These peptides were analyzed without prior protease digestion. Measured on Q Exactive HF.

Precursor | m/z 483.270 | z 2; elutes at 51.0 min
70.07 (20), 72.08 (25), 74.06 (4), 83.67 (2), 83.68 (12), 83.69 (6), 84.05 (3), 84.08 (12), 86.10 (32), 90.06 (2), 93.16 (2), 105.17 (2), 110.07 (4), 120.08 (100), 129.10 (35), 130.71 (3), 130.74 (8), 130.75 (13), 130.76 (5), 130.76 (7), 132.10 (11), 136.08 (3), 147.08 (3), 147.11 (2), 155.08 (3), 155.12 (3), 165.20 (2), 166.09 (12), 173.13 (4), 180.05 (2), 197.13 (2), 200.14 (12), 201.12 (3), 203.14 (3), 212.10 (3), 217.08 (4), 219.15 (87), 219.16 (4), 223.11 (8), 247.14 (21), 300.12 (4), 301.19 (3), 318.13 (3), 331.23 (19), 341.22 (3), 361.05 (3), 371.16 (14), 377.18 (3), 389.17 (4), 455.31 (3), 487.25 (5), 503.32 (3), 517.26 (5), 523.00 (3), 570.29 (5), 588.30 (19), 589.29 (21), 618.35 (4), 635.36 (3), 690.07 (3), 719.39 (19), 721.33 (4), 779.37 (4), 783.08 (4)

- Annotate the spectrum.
  132.10 = y_1; 203.14 = y_2; 331.23 = y_3; 503.32 = y_5; 618.35 = y_6; 719.39 = y_7; 247.14 = b_2; 219.15 = a_2; 173.13 = int(VT-CO); 200.14 = int(AK); 201.12 = int(VT); 217.08 = int(TD); 300.12 = int(TDT-H2O); 301.19 = int(TAK); 318.13 = int(TDT); 389.17 = int(TDTA); 72.08 = V immonium; 74.06 = T immonium; 84.08 = K-NH3 immonium; 86.10 = L/I immonium; 120.08 = F immonium

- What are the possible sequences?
  FVTDTAKAL, very high